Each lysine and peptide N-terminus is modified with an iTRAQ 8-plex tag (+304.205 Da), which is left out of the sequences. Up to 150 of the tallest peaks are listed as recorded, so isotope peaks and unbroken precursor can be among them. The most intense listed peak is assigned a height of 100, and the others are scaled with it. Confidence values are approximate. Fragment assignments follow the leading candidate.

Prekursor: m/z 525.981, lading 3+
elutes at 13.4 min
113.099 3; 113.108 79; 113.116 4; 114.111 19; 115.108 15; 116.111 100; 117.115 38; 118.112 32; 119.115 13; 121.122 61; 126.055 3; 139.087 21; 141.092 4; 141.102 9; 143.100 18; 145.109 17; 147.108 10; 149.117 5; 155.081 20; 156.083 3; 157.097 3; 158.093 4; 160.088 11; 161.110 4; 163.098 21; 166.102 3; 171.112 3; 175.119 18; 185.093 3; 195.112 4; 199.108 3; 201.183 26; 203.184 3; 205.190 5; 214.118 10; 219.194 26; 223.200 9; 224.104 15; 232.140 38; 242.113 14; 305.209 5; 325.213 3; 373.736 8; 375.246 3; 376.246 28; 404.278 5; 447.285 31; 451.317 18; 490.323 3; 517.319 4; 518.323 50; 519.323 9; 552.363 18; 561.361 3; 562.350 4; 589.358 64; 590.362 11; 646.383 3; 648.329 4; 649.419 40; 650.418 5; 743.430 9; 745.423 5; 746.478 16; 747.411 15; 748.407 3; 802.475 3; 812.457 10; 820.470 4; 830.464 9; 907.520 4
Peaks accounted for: 116.111 reporter | 113.108 reporter | 589.358 b4 | 121.122 reporter | 518.323 b3 | 649.419 y3 | 117.115 reporter | 118.112 reporter | 447.285 b2 | 376.246 b1 | 155.081 PG internal | 114.111 reporter | 451.317 y1 | 552.363 y2 | 746.478 y4 | 115.108 reporter | 224.104 PGS-H2O internal | 242.113 PGS internal | 119.115 reporter | 590.362 b4+i | 812.457 b7-H2O | 214.118 AAA internal | 743.430 b6 | 519.323 b3+i | 830.464 b7 | 373.736 y4²⁺ | 305.209 intact tag | 650.418 y3+i | 195.112 PP internal | 113.116 reporter | 157.097 SP-CO internal | 561.361 a4 | 802.475 a7 | 156.083 PG internal+i | 199.108 PT internal | 325.213 y3²⁺ | 185.093 SP internal | 171.112 PT-CO internal | 490.323 a3
Proposed peptide: AAAAPGSPPTK - confident
Modified residues: only the fixed ones
Formula: C56[13C]14H118N18[15N]2O20
Calculated monoisotopic mass: 1574.9242 Da
Matched intensity: 72%
Cleavages seen: 9 of 10
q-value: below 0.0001
Source protein: Synapsin-1 (A0A3Q1EXW1)
Location: 581-591
Organism: Acanthochromis polyacanthus

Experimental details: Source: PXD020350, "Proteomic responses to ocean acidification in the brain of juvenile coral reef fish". organism=Acanthochromis polyacanthus. The sample: material: whole brain; time: juvenile, 5 weeks old; extract: protein, tryptic peptides, SCX fractionated; mixed channels: control and elevated CO2 (short-term, long-term, inter-generational) for sensitive and tolerant parental phenotypes. The enzyme used for digestion was trypsin. The spectra were recorded on Q Exactive HF.